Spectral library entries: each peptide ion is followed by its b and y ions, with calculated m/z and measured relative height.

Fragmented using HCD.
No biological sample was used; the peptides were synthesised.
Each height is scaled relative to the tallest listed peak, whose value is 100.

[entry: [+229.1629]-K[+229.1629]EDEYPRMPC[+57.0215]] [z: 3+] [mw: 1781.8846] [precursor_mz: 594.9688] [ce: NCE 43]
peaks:
179.048[48] y1
276.101[100] y2
294.218[7] b1^2
358.739[11] b2^2
407.142[10] y3
416.252[83] b3^2
480.774[53] b4^2
562.305[30] b5^2
563.243[2] y4
587.428[2] b1
610.832[9] b6^2
660.296[16] y5
823.359[11] y6
831.498[4] b3
952.402[15] y7
960.540[5] b4
1067.428[4] y8
1123.604[3] b5
1196.471[3] y9

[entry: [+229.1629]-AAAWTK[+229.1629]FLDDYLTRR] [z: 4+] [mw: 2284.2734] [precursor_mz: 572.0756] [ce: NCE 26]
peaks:
175.119[7] y1
273.180[1] y4^2
354.711[100] y5^2
412.225[36] y6^2
432.268[3] y3
443.282[1] b3
469.738[1] y7^2
544.337[5] b6^2
545.352[2] y4
617.871[3] b7^2
704.395[6] b14^3
731.927[17] b9^2
789.440[24] b10^2
870.972[1] b11^2

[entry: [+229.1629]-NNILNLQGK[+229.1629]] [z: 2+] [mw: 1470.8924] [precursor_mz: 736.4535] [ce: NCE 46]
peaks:
344.213[55] b1
376.276[17] y1
433.297[26] y2
458.256[100] b2
561.356[11] y3
571.340[38] b3
674.440[6] y4
684.424[19] b4
788.483[4] y5
798.467[18] b5
901.567[4] y6
911.551[3] b6

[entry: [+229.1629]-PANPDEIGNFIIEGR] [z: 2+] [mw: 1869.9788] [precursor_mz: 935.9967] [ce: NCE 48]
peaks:
175.119[63] y1
232.140[100] y2
327.223[12] b1
361.183[16] y3
398.260[66] b2
474.267[12] y4
512.303[80] b3
587.351[9] y5
609.356[6] b4
724.383[36] b5
734.420[4] y6
848.462[2] y7
853.425[37] b6
905.484[4] y8
966.509[4] b7
1018.568[4] y9
1023.531[6] b8
1137.574[7] b9
1147.611[7] y10
1359.690[2] y12

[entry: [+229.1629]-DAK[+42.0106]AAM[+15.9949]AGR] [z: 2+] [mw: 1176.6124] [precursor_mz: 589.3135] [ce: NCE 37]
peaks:
175.119[67] y1
232.140[22] y2
303.178[35] y3
329.192[51] b4^2
345.197[100] b1
364.711[42] b5^2
416.234[34] b2
438.228[19] b6^2
586.340[85] b3
592.287[12] y6
657.377[84] b4
728.414[96] b5
762.393[8] y7
833.430[18] y8
875.449[14] b6
946.487[6] b7
1003.508[9] b8

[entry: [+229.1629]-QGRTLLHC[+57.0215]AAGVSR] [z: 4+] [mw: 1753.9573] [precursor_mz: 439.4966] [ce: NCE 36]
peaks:
175.119[41] y1
262.151[11] y2
286.179[3] b3^2
336.703[9] b4^2
345.880[13] b7^3
358.229[3] b1
361.219[5] y3
393.245[33] b5^2
399.224[6] b8^3
415.250[2] b2
418.241[47] y4
429.206[2] y8^2
449.787[100] b6^2
489.278[68] y5
518.317[77] b7^2
560.315[49] y6
598.332[6] b8^2
633.851[4] b9^2
669.369[2] b10^2
697.880[2] b11^2
720.346[23] y7
785.483[7] b5
898.567[16] b6

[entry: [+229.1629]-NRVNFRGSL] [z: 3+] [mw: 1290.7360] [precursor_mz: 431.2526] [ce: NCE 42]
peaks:
132.102[74] y1
219.134[31] y2
250.661[52] b2^2
300.195[5] b3^2
344.213[100] b1
357.216[90] b4^2
430.751[38] b5^2
432.257[19] y4
474.772[5] y8^2
537.312[5] b7^2
579.325[43] y5
599.383[7] b3
693.368[72] y6
713.426[7] b4
792.436[28] y7
860.494[10] b5

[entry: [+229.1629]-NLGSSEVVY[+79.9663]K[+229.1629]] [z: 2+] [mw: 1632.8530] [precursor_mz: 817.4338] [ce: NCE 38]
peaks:
344.213[44] b1
376.276[23] y1
457.297[19] b2
514.319[14] b3
601.351[9] b4
619.305[20] y2
688.383[6] b5
718.374[15] y3
817.442[100] y4
916.494[14] b7
946.485[2] y5
1015.562[9] b8
1033.517[4] y6
1120.549[3] y7
1177.570[7] y8
1258.592[2] b9
1290.654[2] y9

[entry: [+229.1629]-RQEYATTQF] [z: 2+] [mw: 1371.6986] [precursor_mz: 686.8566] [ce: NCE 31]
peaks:
166.086[12] y1
294.145[16] y2
386.271[4] b1
395.193[8] y3
403.722[10] b4^2
439.240[11] b5^2
489.764[22] b6^2
540.288[34] b7^2
604.317[100] b8^2
643.372[13] b3
806.436[8] b4
877.473[14] b5
978.521[14] b6
1079.568[22] b7

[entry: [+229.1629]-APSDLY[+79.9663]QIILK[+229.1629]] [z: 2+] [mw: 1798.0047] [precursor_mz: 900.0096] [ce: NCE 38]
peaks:
301.207[100] b1
376.276[72] y1
398.260[4] b2
485.292[7] b3
489.360[58] y2
600.319[54] b4
602.444[39] y3
713.403[16] b5
715.528[18] y4
749.910[5] y10^2
843.586[11] y5
956.433[9] b6
1084.491[15] b7
1086.616[5] y6
1197.575[14] b8
1199.700[9] y7
1310.660[9] b9
1314.727[3] y8
1401.759[3] y9
1423.744[5] b10
1498.812[13] y10

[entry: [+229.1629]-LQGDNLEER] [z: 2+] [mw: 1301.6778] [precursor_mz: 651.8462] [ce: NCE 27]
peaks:
175.119[42] y1
304.162[100] y2
343.254[29] b1
433.204[2] y3
471.313[10] b2
528.334[2] b3
643.361[60] b4
660.331[41] y5
757.404[6] b5
832.380[5] y7
960.438[8] y8
999.531[27] b7
1128.573[9] b8